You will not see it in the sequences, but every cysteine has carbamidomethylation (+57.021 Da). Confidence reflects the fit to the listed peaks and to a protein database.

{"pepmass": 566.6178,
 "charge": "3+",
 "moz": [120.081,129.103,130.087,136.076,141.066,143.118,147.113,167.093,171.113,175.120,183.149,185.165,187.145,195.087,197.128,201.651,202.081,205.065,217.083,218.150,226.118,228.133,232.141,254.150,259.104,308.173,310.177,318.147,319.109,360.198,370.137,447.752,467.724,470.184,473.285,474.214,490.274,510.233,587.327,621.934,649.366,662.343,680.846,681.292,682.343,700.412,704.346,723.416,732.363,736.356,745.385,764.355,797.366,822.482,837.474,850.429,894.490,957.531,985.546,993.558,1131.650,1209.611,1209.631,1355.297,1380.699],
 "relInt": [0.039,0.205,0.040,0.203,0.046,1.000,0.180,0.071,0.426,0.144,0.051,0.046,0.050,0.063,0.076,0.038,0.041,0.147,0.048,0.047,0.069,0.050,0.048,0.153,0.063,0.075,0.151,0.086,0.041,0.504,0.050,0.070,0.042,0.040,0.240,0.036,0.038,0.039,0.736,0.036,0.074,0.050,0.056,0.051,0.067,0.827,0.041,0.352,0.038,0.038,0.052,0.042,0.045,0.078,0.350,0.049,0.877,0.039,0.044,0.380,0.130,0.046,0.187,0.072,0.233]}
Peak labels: [(175.120, "y(1)+"), (232.141, "y(2)+"), (360.198, "y(4)+"), (473.285, "y(5)+"), (587.327, "y(6)+"), (700.412, "y(7)+"), (837.474, "y(8)+"), (894.490, "y(9)+"), (447.752, "y(9)++"), (993.558, "y(10)+"), (1209.631, "y(12)+"), (662.343, "y(13)++"), (1380.699, "y(14)+"), (171.113, "b(2)+"), (318.147, "b(3)+"), (682.343, "y(14)-NH3++"), (254.150, "b(3)-CH4SO+"), (143.118, "a(2)+"), (167.093, "internal-GH-CO"), (195.087, "internal-GH"), (202.081, "internal-NS"), (205.065, "internal-M[Oxidation]G"), (217.083, "internal-SE"), (228.133, "internal-LN"), (259.104, "internal-GNS"), (308.173, "internal-GHL"), (319.109, "internal-M[Oxidation]GN")]
Proposed sequence: GLM[Oxidation]GNSEVGHLNIGAGR
ID confidence: very high
Modified residues: oxidation on M3
Error: +0.0 ppm
Intensity explained: 72%
Backbone bonds with an ion: 13 of 16
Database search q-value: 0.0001
Taxon: Verticillium dahliae

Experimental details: The sample originates from Verticillium dahliae JR2. Experimental condition: strain: JR2; material: mycelium; medium: potato dextrose medium; time: 72 h growth; extract: GFP-Trap affinity pull-down. The enzyme used for digestion was trypsin. The data come from Q Exactive HF. Fragment m/z values are singly charged equivalents where a charge could be assigned, and as recorded otherwise.